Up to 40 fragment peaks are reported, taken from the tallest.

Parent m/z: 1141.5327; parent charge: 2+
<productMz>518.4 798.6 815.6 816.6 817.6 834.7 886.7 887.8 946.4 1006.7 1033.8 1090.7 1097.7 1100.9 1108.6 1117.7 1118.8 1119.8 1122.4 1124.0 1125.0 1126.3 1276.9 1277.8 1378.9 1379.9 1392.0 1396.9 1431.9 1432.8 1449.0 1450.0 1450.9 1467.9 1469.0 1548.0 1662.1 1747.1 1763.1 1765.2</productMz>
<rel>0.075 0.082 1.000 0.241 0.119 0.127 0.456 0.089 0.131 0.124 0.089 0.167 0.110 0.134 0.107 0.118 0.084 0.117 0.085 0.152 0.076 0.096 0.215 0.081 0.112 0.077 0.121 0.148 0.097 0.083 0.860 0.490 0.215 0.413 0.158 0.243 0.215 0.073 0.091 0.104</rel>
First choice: YGLDATNVGDEGGFAPSIQENK
Conf.: 0.99
Mods: none; Molecular formula: C98H148N26O37; Precursor error: +0.4 ppm; Explained intensity: 78%; Bond coverage: 11 of 21; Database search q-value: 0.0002
Peak labels:
y7: 815.6
y14: 1449.0
y14 isotope: 1450.0
y8: 886.7
b15: 1467.9
y15: 1548.0
y16: 1662.1
y12: 1276.9
y10: 1090.7
b15 isotope: 1469.0
b14: 1396.9
b8: 834.7
b10: 1006.7
y13: 1392.0
b11-H2O: 1117.7
b14-H2O: 1378.9
b18: 1765.2
y14-NH3: 1431.9
y17: 1763.1
y8 isotope: 887.8
y9: 1033.8
b11-H2O isotope: 1118.8
y14-NH3 isotope: 1432.8
y7-NH3: 798.6
y12 isotope: 1277.8
y4: 518.4
b18-H2O: 1747.1

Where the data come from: The sample originates from Selaginella moellendorffii. Sample details: run type: fraction series; material: green tissue; extract: native protein extract, size exclusion chromatography; fraction: SEC fraction 23. The enzyme used for digestion was trypsin. Measurements were performed with Orbitrap Fusion Lumos as the instrument. Expect fragment mass errors of up to 0.5 m/z.